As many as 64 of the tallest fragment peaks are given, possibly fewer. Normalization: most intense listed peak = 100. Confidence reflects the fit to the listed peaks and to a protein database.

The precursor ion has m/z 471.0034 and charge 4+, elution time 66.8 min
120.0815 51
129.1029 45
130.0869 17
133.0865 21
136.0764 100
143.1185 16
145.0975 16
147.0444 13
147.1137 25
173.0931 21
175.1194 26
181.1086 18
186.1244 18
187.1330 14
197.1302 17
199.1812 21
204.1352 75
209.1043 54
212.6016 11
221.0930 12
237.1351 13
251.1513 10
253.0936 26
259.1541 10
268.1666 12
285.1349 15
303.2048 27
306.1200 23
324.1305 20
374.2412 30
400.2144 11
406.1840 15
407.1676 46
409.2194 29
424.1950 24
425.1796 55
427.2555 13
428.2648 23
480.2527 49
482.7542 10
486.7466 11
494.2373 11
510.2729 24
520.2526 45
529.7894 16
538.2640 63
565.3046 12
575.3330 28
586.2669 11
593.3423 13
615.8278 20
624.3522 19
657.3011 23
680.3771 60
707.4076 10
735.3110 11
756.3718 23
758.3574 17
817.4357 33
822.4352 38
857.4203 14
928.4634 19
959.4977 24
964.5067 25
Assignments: {"y1 +K": 147.1137, "y2 +G": 204.1352, "y3 +V": 303.2048, "y4 +A": 374.2412, "y7 +SFV": 707.4076, "y8 +D": 822.4352, "y9 +H": 959.4977, "y9++": 480.2527, "y10++ +V": 529.7894, "y11++ +A": 565.3046, "y12++ +T": 615.8278, "b2 +HA": 209.1043, "b3 +N(+0.98)": 324.1305, "b4 +T": 425.1796, "b5 +L": 538.2640, "y1-H2O": 129.1029, "y1-NH3": 130.0869, "y2-H2O": 186.1244, "b3-H2O": 306.1200, "b4-H2O": 407.1676, "b5-H2O": 520.2526, "a2": 181.1086, "a5": 510.2729, "internal-TA-CO": 145.0975, "internal-TA": 173.0931, "internal-VH": 237.1351, "internal-HD": 253.0936, "internal-TAVH": 409.2194, "immonium F": 120.0815}
Best candidate: HAN(+0.98)TLITAVHDSFVAVGK
How sure: confident
Modified residues: deamidation on N3
Intensity explained: 56%
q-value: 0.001
Protein: Telomere-associated protein RIF1 (RIF1, Q5UIP0)
Observed mass: 1879.984 Da
Order not fixed by the main ion series: H1-A2, S12-V14

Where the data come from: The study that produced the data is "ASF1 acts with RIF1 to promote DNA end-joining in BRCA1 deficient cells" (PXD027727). Material from Homo sapiens was analysed. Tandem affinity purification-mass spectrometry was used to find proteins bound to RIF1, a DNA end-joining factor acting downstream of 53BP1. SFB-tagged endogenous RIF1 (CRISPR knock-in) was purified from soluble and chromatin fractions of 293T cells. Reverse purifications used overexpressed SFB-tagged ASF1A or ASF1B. Sample details: strain: HEK293T; material: cells; genotype: SFB tag knock-in at endogenous RIF1 N-terminus; treatment: bait: SFB-RIF1; extract: chromatin fraction, tandem affinity purification. Proteins were digested with trypsin. The measurements used Q Exactive HF as the mass spectrometer and HCD for fragmentation.